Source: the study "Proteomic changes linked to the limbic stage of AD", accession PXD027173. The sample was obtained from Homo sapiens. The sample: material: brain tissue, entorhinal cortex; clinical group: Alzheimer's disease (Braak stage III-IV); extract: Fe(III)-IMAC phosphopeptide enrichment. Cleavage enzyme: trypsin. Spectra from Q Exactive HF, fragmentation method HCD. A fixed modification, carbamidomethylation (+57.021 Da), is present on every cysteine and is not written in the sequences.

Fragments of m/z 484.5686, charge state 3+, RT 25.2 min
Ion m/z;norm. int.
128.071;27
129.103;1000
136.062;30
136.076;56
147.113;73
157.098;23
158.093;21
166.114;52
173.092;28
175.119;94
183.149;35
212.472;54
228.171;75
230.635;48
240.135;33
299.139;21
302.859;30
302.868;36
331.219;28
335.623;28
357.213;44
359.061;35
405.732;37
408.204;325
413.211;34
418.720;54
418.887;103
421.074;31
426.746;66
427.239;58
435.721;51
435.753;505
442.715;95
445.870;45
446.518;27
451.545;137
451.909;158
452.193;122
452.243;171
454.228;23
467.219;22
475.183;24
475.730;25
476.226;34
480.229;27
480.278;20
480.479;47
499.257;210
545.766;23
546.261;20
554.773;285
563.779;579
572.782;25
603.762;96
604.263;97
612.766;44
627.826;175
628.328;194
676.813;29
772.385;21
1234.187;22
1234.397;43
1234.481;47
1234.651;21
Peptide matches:
- VKELS[Phospho]PEEERR - very high
PTMs: phosphorylation on S5; Formula: C57H99N18O24P; Monoisotopic mass: 1450.6817 Da; Intensity explained: 44%; Cleavages seen: 7 of 10; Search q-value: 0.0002; From protein: Glycogenin-2 (GYG2, O15488); Position in protein: 464-474; Taxon: Homo sapiens; Measured neutral mass: 1450.684 Da; Residues the ladder does not order: L4-S5, P6-E8
Assignments: 158.093 -> y1-NH3; 166.114 -> y2^2; 175.119 -> y1; 228.171 -> b2; 230.635 -> y3^2; 331.219 -> y2; 357.213 -> b3; 408.204 -> y6^2; 442.715 -> y7-H3PO4^2; 451.545 -> y10^3; 451.909 -> precursor-H3PO4^3; 452.243 -> precursor-H3PO4^3 13C; 499.257 -> y8-H3PO4^2; 563.779 -> y9-H3PO4^2; 603.762 -> y9-H2O^2; 604.263 -> y9-H2O^2 13C; 612.766 -> y9^2; 627.826 -> y10-H3PO4^2; 628.328 -> y10-H3PO4^2 13C; 676.813 -> y10^2